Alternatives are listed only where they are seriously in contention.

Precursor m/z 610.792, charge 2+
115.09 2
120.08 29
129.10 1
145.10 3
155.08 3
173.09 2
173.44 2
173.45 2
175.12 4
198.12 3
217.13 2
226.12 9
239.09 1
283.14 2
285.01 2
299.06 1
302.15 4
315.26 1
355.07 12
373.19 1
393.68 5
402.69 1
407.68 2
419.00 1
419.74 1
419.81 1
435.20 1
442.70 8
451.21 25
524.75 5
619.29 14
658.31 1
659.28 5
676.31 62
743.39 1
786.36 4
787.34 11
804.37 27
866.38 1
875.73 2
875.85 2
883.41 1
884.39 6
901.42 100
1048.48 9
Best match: ATFPQGPSMER - 99%
Formula: C52H81N15O17S
Calculated monoisotopic mass: 1219.5656 Da
Explained intensity: 90%
Cleavages seen: 7 of 10
Matched peaks: immonium F 120.08 | a2 145.10 | b2-H2O 155.08 | b2 173.09 | y1 175.12 | int(PQ-CO) 198.12 | int(PQ) 226.12 | int(PQG) 283.14 | b3-H2O 302.15 | int(FPQ) 373.19 | y7-H2O 2+ 393.68 | y7 2+ 402.69 | y3 435.20 | y8-NH3 2+ 442.70 | y8 2+ 451.21 | y9 2+ 524.75 | y5 619.29 | y6-NH3 659.28 | y6 676.31 | y7-H2O 786.36 | y7-NH3 787.34 | y7 804.37 | y8-H2O 883.41 | y8-NH3 884.39 | y8 901.42 | y9 1048.48

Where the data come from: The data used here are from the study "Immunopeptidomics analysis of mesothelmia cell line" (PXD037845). This one is from Homo sapiens. Keep in mind that nobody digested this sample with a protease before measuring it. Analysis was carried out on Orbitrap Fusion.